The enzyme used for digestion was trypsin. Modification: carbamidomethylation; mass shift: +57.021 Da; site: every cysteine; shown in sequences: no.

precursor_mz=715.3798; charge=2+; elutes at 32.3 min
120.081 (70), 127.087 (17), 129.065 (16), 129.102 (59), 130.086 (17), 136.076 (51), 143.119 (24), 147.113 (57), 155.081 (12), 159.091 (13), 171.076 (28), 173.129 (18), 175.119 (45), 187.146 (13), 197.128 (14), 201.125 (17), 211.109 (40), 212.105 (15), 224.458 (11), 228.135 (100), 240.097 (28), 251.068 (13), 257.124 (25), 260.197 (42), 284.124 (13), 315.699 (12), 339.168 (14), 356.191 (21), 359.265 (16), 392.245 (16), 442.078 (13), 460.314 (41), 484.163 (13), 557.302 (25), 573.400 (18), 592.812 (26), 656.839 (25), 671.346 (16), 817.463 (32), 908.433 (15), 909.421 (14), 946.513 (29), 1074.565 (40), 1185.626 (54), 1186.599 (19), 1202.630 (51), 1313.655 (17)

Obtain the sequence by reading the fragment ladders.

Since the precursor at m/z 715.3798 has charge 2+, its neutral mass is 1428.745 Da.

We read the y series from the C-terminus, starting from water plus a proton (19.018):
y1 147.113: +128.095 = K
y2 260.197: +113.084 = L/I
y3 359.265: +99.068 = V
y4 460.314: +101.049 = T
y5 573.400: +113.086 = L/I
y7 817.463: +244.063 = a gap consistent with D + E
y8 946.513: +129.050 = E
y9 1074.565: +128.052 = Q
y10 1202.630: +128.065 = Q
Last y ion to whole peptide (MH+): 227.12 = a gap consistent with A + R, or L/I + N, or Q + V

b ions read from the N-terminal end; the starting point is a proton (1.007):
b2 228.135: +227.128 = a gap consistent with A + R, or L/I + N, or Q + V
b3 356.191: +128.056 = Q

These steps get as far as (227.128 Da)QQE(244.063 Da)LTVLK, leaving the gaps open. I and L are not distinguished.

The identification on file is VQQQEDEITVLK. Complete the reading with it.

227.128: VQ, 227.127 by calculation
244.063: DE, 244.070 by calculation
Its calculated mass is 1428.746 Da, and the precursor gives 1428.745.

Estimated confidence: 0.99
Peak identities: 129.102 (y1-18), 130.086 (y1-17), 147.113 (y1), 173.129 (internal TV-28), 201.125 (internal TV), 211.109 (b2-17), 228.135 (b2), 257.124 (internal QQ), 260.197 (y2), 339.168 (b3-17), 356.191 (b3), 359.265 (y3), 460.314 (y4), 573.400 (y5), 592.812 (y10-18^2+), 656.839 (y11-18^2+), 817.463 (y7), 946.513 (y8), 1074.565 (y9), 1202.630 (y10), 1313.655 (y11-17)